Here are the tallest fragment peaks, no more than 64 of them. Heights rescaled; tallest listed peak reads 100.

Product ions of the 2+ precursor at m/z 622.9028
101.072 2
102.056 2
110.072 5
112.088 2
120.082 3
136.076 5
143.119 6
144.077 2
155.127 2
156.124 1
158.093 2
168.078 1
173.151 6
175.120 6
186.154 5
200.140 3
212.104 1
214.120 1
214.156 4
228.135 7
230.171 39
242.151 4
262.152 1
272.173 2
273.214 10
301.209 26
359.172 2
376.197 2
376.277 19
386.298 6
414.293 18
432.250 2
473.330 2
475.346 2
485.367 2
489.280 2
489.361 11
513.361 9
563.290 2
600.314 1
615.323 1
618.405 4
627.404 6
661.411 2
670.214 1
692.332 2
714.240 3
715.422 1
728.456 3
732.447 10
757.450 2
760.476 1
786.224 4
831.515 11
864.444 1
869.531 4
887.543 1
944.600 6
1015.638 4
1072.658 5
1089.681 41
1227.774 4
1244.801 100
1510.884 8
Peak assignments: y1 +K(tmt) 376.277, y2 +L 489.361, y3 +E 618.405, y4 +N 732.447, y5 +V 831.515, y6 +I 944.600, b1 +(tmt)-A 301.209, b2 +I 414.293, b3 +V 513.361, b4 +N 627.404, b6 +EL 869.531, y4-NH3 715.422, a1 273.214, a2 386.298, a3 485.367, precursor 1244.801, imm E 102.056, whole tag 230.171
Match: (tmt)-AIVNELK(tmt) [high]
Mods: a TMT 6/10/11-plex tag on the N-terminus and a TMT 6/10/11-plex tag on K7; Elemental formula: C51[13C]8H103N11[15N]2O15; Theoretical neutral mass: 1243.7906 Da; Bonds covered: 6 of 6; Precursor neutral mass: 1243.791 Da

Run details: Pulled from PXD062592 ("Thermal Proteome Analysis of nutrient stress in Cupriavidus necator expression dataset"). In terms of species, the sample is from Cupriavidus necator H16. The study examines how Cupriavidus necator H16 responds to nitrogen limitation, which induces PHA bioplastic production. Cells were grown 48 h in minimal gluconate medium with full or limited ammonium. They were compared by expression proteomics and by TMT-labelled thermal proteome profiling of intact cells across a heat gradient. Conditions of this sample: strain: H16; material: cells. Protease: trypsin. The instrument in this experiment was Q Exactive. Where isotope peaks gave a fragment's charge, it was converted to its singly charged m/z.